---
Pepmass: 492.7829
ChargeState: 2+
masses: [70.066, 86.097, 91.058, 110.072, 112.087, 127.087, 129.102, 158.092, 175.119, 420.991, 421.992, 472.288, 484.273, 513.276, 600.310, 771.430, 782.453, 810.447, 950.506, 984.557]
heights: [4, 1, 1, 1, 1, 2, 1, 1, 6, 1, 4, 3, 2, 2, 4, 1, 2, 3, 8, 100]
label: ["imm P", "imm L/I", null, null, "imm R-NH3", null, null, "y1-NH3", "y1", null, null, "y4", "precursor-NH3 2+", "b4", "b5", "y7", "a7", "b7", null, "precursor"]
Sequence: [Carbamidomethyl]-RAVESPLR
Chance of being right: 70%
Not ruled out: RAVE[Carbamidomethyl]SPLR (15%)
Taxon: Pseudomonas aeruginosa
Observed mass: 983.551 Da

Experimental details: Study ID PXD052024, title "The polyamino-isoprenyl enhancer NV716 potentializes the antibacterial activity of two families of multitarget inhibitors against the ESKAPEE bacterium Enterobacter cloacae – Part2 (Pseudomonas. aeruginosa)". This sample is of Pseudomonas aeruginosa BWHPSA046 origin. Experimental condition: strain: PAO1; material: total cell lysate; extract: streptavidin enrichment of desthiobiotin-clicked proteins. Digestion was done with trypsin. These spectra were measured on Q Exactive Plus. Charge deconvolution was applied to those fragments whose charge was readable.